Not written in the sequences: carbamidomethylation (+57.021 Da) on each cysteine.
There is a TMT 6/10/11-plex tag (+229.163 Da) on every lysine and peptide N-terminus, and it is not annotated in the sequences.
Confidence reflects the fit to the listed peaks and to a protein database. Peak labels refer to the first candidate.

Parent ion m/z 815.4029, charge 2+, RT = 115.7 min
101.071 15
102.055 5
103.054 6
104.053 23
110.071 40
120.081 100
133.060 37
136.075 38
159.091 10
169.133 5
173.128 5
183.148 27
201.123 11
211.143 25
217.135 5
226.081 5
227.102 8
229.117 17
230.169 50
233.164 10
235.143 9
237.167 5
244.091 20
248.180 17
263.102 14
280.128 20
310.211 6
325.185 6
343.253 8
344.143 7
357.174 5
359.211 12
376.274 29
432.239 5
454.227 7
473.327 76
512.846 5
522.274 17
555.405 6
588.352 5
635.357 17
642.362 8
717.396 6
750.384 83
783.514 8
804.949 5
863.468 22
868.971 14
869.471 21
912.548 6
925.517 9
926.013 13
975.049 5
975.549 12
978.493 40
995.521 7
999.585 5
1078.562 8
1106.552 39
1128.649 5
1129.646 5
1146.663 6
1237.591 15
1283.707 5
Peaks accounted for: 133.060 y1; 280.128 y2; 359.211 b1; 522.274 b2; 635.357 b3; 750.384 b4; 863.468 b5; 978.493 b6; 1106.552 b7; 1237.591 b8; 263.102 y2-NH3; 1078.562 a7; 201.123 int. LD-CO; 229.117 int. LD; 244.091 int. DQ; 344.143 int. DID; 357.174 int. IDQ; 101.071 immonium Q; 102.055 immonium E; 104.053 immonium M; 120.081 immonium F; 136.075 immonium Y; 230.169 tag ion
Best candidate: EYLDIDQMIFN
Confidence: 99%
Mods: only the fixed ones
Mass error: -2.9 ppm
Intensity explained: 57%
Backbone bonds with an ion: 10 of 10
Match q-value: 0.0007
Measured neutral mass: 1628.791 Da
Cleavage: one end was not made by the enzyme
Residues whose order the peaks leave open: none

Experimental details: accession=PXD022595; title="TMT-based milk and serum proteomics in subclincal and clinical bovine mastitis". This one is from Bos taurus. The sample: material: serum. Proteins were cut into peptides with trypsin. Acquisition instrument: Q Exactive.